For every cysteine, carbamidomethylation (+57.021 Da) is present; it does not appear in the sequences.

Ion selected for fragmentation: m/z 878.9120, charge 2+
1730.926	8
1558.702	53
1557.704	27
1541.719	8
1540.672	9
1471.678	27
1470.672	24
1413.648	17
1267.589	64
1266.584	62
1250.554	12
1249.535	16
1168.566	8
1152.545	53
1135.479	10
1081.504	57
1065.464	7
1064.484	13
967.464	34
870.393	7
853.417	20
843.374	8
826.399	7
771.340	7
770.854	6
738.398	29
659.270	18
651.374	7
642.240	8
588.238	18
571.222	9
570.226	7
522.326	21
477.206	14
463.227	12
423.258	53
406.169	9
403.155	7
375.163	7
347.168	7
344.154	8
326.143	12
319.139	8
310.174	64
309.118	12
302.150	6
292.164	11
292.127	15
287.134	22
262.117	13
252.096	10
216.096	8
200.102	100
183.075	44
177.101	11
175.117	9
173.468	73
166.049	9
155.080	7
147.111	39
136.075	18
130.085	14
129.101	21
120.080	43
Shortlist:
1) AQSGFNANNDSEVLYK, probability 0.99
Modified residues: none
Molecular formula: C75H113N21O28
Monoisotopic mass: 1755.8064 Da
Cleavages seen: 14 of 15
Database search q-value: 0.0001
Precursor neutral mass: 1755.809 Da
Marked peaks: imm F = 120.080, y(1)-18 = 129.101, y(1)-17 = 130.085, imm Y = 136.075, y(1) = 147.111, b(2)-17 = 183.075, b(2) = 200.102, internal QS = 216.096, internal FN = 262.117, b(3) = 287.134, internal SGF = 292.127, y(2)-18 = 292.164, y(2) = 310.174, internal GFN = 319.139, b(4)-18 = 326.143, b(4) = 344.154, internal SGFN = 406.169, y(3) = 423.258, y(4) = 522.326, b(6)-17 = 588.238, y(5) = 651.374, b(7)-17 = 659.270, y(6) = 738.398, y(7) = 853.417, prec-17^2+ = 870.393, y(8) = 967.464, y(9)-17 = 1064.484, y(9) = 1081.504, y(10) = 1152.545, y(11) = 1266.584, y(11) isotope = 1267.589, y(12) = 1413.648, y(13) = 1470.672, y(13) isotope = 1471.678, y(14)-17 = 1540.672, y(14) = 1557.704

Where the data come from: Source organism: Labeo rohita. Proteins were digested with trypsin. Run on Orbitrap Fusion, fragmented with HCD.